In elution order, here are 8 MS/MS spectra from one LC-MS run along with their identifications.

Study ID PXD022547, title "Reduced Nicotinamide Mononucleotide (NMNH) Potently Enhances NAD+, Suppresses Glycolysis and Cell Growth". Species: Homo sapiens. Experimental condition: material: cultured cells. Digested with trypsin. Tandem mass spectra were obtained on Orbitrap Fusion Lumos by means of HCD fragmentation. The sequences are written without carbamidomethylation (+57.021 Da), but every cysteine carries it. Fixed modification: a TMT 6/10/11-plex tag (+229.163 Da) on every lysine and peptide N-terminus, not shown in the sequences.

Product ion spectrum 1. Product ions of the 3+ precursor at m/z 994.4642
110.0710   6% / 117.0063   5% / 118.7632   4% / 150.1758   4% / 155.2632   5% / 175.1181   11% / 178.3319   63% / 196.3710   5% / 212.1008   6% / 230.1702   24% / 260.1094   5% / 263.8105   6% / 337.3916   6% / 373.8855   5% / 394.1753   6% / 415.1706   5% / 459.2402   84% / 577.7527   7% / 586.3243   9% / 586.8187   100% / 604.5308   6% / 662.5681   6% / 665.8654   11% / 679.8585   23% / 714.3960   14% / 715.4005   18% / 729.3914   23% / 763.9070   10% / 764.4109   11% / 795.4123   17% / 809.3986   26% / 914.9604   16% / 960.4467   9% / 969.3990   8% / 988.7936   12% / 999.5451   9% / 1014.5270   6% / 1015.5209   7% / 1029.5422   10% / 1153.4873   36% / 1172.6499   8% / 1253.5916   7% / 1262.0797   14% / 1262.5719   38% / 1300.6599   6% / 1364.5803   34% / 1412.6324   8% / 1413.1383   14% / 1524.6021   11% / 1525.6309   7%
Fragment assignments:
175.1181 → y1
212.1008 → internal PN
230.1702 → intact tag
459.2402 → b3
586.8187 → b8++
679.8585 → b9++
714.3960 → internal PKSGD
729.3914 → b10++
914.9604 → b13++
969.3990 → y8
988.7936 → prec-NH3+++
1153.4873 → y10
1262.0797 → y20++
1262.5719 → y20++ M+1
1364.5803 → y12
1524.6021 → y13
First choice: GGDPKSGDWVCPNPSCGNMNFAR
Conf.: 90%

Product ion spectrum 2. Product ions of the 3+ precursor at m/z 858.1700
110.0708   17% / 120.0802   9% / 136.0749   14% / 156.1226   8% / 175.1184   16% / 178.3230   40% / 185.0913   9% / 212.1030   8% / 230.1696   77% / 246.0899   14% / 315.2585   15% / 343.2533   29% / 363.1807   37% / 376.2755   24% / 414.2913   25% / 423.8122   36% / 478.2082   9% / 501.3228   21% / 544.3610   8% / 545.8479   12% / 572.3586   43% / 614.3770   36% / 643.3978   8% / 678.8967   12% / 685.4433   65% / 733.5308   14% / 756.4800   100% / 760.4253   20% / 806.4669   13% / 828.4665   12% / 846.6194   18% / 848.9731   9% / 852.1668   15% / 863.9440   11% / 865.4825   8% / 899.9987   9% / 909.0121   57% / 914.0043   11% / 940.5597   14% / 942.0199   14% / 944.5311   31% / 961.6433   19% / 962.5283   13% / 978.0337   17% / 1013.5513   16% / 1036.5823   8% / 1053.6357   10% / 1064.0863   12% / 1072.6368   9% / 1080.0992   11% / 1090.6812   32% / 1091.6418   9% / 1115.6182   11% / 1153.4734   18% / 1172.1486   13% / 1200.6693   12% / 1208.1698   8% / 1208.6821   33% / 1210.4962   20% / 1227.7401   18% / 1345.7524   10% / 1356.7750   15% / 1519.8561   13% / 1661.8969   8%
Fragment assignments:
110.0708 → H immonium
136.0749 → Y immonium
185.0913 → internal PS
230.1696 → intact tag
315.2585 → a1
343.2533 → b1
376.2755 → y1
414.2913 → b2
423.8122 → y3++
501.3228 → b3
544.3610 → a4
545.8479 → y5++
572.3586 → b4
614.3770 → y6++
678.8967 → y7++
685.4433 → b5
733.5308 → y2
756.4800 → b6
760.4253 → y8++
846.6194 → y3
852.1668 → prec-H2O+++
863.9440 → b14++
899.9987 → y11-H2O++
909.0121 → y11++
940.5597 → b8
944.5311 → y12++
961.6433 → y4
1036.5823 → y14++
1053.6357 → b9
1080.0992 → y15++
1090.6812 → y5
1115.6182 → y16++
1227.7401 → y6
1345.7524 → b11
1356.7750 → y7
1519.8561 → y8
First choice: LASALAPSIYEHEDIKK
Conf.: 99%

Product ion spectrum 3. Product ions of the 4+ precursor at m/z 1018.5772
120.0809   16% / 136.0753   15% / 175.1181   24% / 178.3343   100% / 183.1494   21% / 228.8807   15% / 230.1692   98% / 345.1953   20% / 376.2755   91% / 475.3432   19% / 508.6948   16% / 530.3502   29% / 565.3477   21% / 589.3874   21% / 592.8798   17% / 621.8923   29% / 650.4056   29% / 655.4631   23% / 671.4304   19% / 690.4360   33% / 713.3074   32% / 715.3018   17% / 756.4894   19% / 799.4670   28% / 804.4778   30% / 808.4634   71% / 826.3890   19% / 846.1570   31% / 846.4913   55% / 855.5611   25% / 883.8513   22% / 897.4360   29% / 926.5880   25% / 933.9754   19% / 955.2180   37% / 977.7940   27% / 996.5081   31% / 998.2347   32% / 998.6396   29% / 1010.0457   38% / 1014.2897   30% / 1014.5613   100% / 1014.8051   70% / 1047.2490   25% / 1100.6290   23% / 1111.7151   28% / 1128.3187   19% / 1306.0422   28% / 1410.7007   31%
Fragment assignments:
120.0809 → F immonium
230.1692 → intact tag
345.1953 → b1
376.2755 → y1
475.3432 → y2
565.3477 → b6++
589.3874 → y3
621.8923 → b7++
650.4056 → b8++
690.4360 → y4
804.4778 → y5
808.4634 → b16+++
846.1570 → b17+++
846.4913 → b17+++ M+1
883.8513 → b18+++
955.2180 → b20+++
998.2347 → b21+++
1047.2490 → b22+++
1100.6290 → y15++
First choice: DLSLNKLGIQTDDKGHIIVDEFQNTNVK
Conf.: 99%

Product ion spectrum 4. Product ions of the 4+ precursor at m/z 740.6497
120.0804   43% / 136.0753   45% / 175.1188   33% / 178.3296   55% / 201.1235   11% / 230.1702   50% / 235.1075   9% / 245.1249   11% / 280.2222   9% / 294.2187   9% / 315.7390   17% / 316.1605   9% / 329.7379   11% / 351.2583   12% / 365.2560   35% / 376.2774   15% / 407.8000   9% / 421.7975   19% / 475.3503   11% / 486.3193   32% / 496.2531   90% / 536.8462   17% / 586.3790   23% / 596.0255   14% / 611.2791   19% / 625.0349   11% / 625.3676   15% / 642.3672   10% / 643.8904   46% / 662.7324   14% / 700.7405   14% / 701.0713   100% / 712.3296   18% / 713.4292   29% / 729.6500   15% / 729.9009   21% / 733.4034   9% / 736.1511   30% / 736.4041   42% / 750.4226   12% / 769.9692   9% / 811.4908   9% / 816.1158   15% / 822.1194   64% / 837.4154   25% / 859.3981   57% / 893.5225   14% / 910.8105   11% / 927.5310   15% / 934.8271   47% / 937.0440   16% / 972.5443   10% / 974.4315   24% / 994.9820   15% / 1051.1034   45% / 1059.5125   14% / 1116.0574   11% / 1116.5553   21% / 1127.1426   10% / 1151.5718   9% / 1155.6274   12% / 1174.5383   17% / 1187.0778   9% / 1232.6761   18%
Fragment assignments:
120.0804 → F immonium
136.0753 → Y immonium
175.1188 → y1
201.1235 → internal TV
230.1702 → intact tag
235.1075 → internal YA
245.1249 → y2-NH3
294.2187 → b1++
316.1605 → y3-NH3
329.7379 → b2++
365.2560 → b3++
421.7975 → b4++
486.3193 → b5++
496.2531 → y4
536.8462 → b6++
586.3790 → b7++
596.0255 → b12+++
611.2791 → y5
625.0349 → b13+++
625.3676 → b13+++ M+1
643.8904 → b8++
662.7324 → b14+++
701.0713 → b15+++
712.3296 → y6
713.4292 → b9-NH3++
736.1511 → prec-H2O++++
736.4041 → prec-NH3++++
769.9692 → b10-NH3++
822.1194 → b18+++
837.4154 → y14++
859.3981 → y7
893.5225 → b12++
937.0440 → b13++
974.4315 → y8
994.9820 → y17++
1051.1034 → b15++
1059.5125 → y18++
1116.0574 → y19++
1116.5553 → y19++ M+1
1151.5718 → y20++
1174.5383 → y10
1187.0778 → y21++
1232.6761 → b18++
First choice: KAALETVDRLTESLDFTDYASR
Conf.: 99%

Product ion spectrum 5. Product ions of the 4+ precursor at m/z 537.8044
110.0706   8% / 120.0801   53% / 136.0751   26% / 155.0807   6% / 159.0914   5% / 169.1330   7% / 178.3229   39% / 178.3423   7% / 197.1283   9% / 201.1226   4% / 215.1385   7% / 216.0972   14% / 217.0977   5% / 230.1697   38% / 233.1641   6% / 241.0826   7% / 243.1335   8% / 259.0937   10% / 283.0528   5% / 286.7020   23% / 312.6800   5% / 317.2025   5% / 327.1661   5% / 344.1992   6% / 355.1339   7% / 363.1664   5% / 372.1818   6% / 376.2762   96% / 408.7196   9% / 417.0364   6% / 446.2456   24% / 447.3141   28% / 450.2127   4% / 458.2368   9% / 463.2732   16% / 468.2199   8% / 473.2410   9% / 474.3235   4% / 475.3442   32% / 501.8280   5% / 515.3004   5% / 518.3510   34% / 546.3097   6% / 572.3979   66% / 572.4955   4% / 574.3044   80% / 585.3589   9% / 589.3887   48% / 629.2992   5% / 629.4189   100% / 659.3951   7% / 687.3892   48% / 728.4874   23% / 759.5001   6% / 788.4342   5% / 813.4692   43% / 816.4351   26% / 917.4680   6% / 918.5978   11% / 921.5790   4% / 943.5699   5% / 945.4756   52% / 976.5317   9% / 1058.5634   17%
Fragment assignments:
120.0801 → F immonium
155.0807 → internal GP
169.1330 → internal PV-CO
197.1283 → internal PV
215.1385 → internal LE-CO
216.0972 → internal SQ
230.1697 → intact tag
241.0826 → internal EE-H2O
243.1335 → internal LE
259.0937 → internal EE
286.7020 → y3++
317.2025 → b1
363.1664 → internal FSQ
376.2762 → y1
446.2456 → b2
475.3442 → y2
546.3097 → a3
572.3979 → y3
574.3044 → b3
629.4189 → y4
659.3951 → a4
687.3892 → b4
728.4874 → y5
788.4342 → a5
816.4351 → b5
943.5699 → y7
945.4756 → b6
1058.5634 → b7
First choice: SEQLEELFSQVGPVK
Conf.: 99%

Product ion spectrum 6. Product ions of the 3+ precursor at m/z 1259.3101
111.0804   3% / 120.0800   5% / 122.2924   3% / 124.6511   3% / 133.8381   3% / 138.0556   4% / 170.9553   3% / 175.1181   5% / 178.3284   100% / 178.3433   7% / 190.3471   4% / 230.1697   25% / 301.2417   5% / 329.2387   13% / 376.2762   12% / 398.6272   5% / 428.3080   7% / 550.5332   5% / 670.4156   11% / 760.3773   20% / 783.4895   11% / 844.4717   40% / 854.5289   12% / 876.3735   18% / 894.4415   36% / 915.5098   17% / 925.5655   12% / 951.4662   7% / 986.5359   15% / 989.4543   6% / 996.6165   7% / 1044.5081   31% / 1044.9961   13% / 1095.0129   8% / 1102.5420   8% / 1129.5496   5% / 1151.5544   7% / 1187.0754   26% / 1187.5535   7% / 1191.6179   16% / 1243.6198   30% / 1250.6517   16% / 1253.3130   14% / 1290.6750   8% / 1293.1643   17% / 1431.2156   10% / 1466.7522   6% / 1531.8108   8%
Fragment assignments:
120.0800 → F immonium
230.1697 → intact tag
376.2762 → y1
844.4717 → y5
876.3735 → b6
894.4415 → b14++
915.5098 → y6
951.4662 → b15++
989.4543 → b7
1044.5081 → b17++
1095.0129 → b18++
1102.5420 → b8
1151.5544 → b19++
1187.0754 → b20++
1191.6179 → y8
1243.6198 → b21++
1253.3130 → prec-H2O+++
1290.6750 → y9
1293.1643 → b22++
1431.2156 → b24++
1466.7522 → b25++
First choice: CAGNEDIITLRAEDNADTLALVFEAPNQEK
Conf.: 90%
Likely co-fragmented peptide: VVNQLAAAYEQDLLPGGCTLR, charge 2, m/z 1259.17; its peaks: y1 175.1181, b2 428.3080, y7 760.3773, b5 783.4895, b6 854.5289, b7 925.5655

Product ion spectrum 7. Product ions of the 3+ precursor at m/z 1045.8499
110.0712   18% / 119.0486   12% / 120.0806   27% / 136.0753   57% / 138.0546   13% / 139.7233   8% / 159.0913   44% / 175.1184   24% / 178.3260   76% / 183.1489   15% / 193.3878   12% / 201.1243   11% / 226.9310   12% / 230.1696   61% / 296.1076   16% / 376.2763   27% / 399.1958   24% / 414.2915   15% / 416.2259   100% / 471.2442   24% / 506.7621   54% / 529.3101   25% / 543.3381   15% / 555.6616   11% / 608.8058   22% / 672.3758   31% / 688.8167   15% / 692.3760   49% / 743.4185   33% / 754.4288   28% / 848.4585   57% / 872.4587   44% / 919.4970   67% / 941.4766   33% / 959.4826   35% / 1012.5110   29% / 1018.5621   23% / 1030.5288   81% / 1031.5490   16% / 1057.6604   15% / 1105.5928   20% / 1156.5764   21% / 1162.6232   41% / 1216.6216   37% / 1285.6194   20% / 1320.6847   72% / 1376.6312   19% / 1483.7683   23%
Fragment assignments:
136.0753 → Y immonium
159.0913 → W immonium
175.1184 → y1
230.1696 → intact tag
399.1958 → y4-NH3
416.2259 → y4
529.3101 → y5
543.3381 → b3
672.3758 → b4
692.3760 → y6
743.4185 → b5
848.4585 → y8
872.4587 → b6
919.4970 → y9
941.4766 → b7-H2O
959.4826 → b7
1012.5110 → b8-H2O
1018.5621 → y10
1030.5288 → b8
1105.5928 → y11
1162.6232 → y12
1216.6216 → b9
1320.6847 → y14
1376.6312 → b10
1483.7683 → y15
First choice: EALEAESAWCYLYGTGSVAGVYLPGSR
Conf.: 99%

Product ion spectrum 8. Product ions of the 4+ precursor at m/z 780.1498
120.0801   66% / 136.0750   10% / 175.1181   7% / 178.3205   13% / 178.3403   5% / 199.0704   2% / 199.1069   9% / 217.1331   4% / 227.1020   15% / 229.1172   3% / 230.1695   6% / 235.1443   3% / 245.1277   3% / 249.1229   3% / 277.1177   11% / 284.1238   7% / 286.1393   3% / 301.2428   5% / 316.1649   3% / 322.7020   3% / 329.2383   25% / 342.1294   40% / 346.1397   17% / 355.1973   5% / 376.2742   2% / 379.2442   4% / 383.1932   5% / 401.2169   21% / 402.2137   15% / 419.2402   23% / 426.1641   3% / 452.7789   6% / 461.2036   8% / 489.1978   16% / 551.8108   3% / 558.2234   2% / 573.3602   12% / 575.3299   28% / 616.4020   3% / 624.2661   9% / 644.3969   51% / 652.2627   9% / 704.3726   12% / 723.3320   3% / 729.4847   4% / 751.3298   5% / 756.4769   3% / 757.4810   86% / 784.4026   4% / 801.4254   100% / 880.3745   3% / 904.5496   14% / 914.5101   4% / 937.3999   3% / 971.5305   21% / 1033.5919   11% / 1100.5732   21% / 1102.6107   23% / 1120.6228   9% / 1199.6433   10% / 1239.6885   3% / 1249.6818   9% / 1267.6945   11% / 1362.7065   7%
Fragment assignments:
120.0801 → F immonium
136.0750 → Y immonium
175.1181 → y1
199.1069 → internal PE-CO
217.1331 → internal PF-CO
227.1020 → internal PE
229.1172 → internal VE
230.1695 → intact tag
245.1277 → internal PF
249.1229 → internal FE-CO
277.1177 → internal FE
284.1238 → internal PEG
286.1393 → internal VEG
301.2428 → a1
316.1649 → internal PFA
329.2383 → b1
342.1294 → internal PED
383.1932 → internal PEGV
401.2169 → y7++
402.2137 → y3-NH3
419.2402 → y3
426.1641 → internal DFY
461.2036 → internal ESFP
489.1978 → internal FPED
573.3602 → b3
575.3299 → y5
616.4020 → a4
644.3969 → b4
652.2627 → internal PEDFY
704.3726 → y6
729.4847 → a5
751.3298 → internal PEDFYV
757.4810 → b5
784.4026 → y7-NH3
801.4254 → y7
904.5496 → b6
914.5101 → y8
971.5305 → y9
1033.5919 → b7
1100.5732 → y10
1102.6107 → b8-H2O
1120.6228 → b8
1199.6433 → y11
1249.6818 → b9-H2O
1267.6945 → b9
1362.7065 → y12
First choice: VPFALFESFPEDFYVEGLPEGVPFR
Conf.: 99%